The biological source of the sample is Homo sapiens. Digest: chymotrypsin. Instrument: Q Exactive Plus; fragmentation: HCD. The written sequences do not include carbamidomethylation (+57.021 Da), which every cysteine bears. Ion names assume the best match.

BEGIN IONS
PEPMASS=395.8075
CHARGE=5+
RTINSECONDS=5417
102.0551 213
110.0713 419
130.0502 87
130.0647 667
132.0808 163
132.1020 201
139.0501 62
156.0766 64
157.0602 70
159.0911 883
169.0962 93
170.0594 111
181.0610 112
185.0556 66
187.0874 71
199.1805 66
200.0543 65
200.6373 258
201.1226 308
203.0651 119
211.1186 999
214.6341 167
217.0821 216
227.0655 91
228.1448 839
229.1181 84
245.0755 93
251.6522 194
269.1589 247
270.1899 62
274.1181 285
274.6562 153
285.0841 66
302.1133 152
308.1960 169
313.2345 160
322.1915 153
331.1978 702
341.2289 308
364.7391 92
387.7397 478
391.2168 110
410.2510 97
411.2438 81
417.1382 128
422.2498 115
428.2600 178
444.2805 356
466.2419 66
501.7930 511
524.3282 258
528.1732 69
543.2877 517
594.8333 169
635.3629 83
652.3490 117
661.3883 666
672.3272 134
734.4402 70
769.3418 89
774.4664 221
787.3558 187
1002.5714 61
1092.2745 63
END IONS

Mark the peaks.
y1+ at 132.10; y2+ at 269.16; y4+ at 524.33; y5+ at 661.39; y5++ at 331.20; y6+ at 774.47; y6++ at 387.74; y7++ at 444.28; y8+ at 1002.57; y8++ at 501.79; y9++ at 594.83; y10++ at 652.35; b2+ at 228.14; b3+ at 341.23; b4+ at 428.26; b4++ at 214.63; b5+ at 543.29; b6+ at 672.33; b7+ at 787.36; b2-NH3+ at 211.12; b4-H2O+ at 410.25; b7-H2O+ at 769.34; a3+ at 313.23; int SD-H2O at 185.06; int IS at 201.12; int SD at 203.07; int DE-CO at 217.08; int DE-H2O at 227.07; int DI at 229.12; int DE at 245.08; int RI at 270.19; int DW-CO at 274.12; int DW at 302.11; int DWD at 417.14; Imm-E at 102.06; Imm-H at 110.07; Imm-W at 159.09

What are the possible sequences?
ARISDEDWDIIHRVHL
Estimated confidence: almost certain

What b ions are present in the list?
b2, b3, b4, b5, b6 and b7.

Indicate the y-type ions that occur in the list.
y1, y2, y4, y5, y6, y7, y8, y9 and y10.

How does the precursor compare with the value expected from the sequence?
Using the theoretical m/z of 395.8087, one obtains an error of -3.1 ppm.